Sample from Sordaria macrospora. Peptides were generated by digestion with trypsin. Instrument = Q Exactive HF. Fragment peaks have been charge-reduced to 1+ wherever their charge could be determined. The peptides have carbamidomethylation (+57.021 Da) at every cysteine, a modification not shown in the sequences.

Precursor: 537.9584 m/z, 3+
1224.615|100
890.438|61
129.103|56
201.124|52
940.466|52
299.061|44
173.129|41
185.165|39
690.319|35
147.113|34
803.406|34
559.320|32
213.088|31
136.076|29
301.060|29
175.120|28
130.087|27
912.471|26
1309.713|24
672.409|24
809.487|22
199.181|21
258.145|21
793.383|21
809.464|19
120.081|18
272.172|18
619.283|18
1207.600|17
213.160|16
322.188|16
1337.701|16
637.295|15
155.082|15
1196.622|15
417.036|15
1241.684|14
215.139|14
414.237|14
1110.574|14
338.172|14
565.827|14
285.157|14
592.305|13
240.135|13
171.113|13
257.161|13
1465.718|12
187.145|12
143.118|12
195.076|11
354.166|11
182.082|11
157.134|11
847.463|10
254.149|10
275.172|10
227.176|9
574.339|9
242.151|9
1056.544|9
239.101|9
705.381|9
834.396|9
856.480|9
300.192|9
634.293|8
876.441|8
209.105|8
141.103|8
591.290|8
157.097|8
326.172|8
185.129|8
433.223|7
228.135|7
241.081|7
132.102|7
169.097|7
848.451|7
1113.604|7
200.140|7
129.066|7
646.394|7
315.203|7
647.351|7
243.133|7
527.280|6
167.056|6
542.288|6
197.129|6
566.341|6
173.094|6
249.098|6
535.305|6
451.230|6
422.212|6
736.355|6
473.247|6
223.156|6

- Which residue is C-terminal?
  It is lysine (K).

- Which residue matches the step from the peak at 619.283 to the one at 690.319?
  Gap 71.036: alanine (A), residue mass 71.037.

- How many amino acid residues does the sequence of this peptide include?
  It has 14 residues.

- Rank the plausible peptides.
  - [Gln->pyro-Glu]-QEIQHAIHIGNIQK (0.99)

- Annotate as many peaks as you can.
  129.103 [y1-H2O], 130.087 [y1-NH3], 147.113 [y1], 213.088 [a2], 241.081 [b2], 257.161 [y2-H2O], 258.145 [y2-NH3], 275.172 [y2], 285.157 [int(IGN)], 322.188 [int(HAI)], 326.172 [a3], 354.166 [b3], 527.280 [b9 2+], 559.320 [y5], 565.827 [y10 2+], 591.290 [a5], 619.283 [b5], 672.409 [y6], 690.319 [b6], 803.406 [b7], 809.464 [y7], 912.471 [a8], 940.466 [b8], 1110.574 [b10], 1196.622 [a11], 1224.615 [b11], 1241.684 [y11-NH3], 1309.713 [a12], 1337.701 [b12]

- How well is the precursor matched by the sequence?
  The error is +0.3 ppm, given a calculated m/z of 537.9582.